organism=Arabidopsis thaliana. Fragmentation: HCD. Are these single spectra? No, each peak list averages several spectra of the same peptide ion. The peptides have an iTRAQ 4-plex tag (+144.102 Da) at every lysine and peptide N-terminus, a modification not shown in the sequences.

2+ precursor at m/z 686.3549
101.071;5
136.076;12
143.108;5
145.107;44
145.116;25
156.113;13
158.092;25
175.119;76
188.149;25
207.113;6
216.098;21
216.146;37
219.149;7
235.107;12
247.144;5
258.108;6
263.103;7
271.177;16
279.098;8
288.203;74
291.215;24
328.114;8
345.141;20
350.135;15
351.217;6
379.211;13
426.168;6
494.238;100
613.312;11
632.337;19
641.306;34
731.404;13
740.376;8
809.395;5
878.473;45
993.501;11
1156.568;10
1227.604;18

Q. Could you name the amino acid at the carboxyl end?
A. R, that is, arginine.

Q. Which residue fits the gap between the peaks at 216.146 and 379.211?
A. That is a gap of 163.065, so it matches tyrosine (Y) (residue mass 163.063).

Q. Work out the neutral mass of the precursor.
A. Evaluating 2 × (m/z − 1.00728) gives 1370.695 Da.

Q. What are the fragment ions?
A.
175.12: y1
288.20: y2
632.34: y5
731.40: y6
878.47: y7
993.50: y8
1156.57: y9
216.15: b1
379.21: b2
494.24: b3
641.31: b4
740.38: b5
158.09: y1-NH3
271.18: y2-NH3
809.40: b6-H2O
188.15: a1
351.22: a2
613.31: a4
216.10: SQ internal
219.15: FV-CO internal
235.11: DF-CO internal
247.14: FV internal
258.11: QE internal
263.10: DF internal
279.10: YD internal
345.14: SQE internal
426.17: YDF internal
101.07: immonium Q
136.08: immonium Y
145.11: tag ion

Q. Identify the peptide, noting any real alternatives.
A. AYDFVSQEIR
Reliability: almost certain

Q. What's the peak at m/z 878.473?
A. Ion: y7. m/z: 878.473. Corresponds to the last 7 residues (FVSQEIR), charge 1+.

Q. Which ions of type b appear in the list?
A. b1, b2, b3, b4 and b5.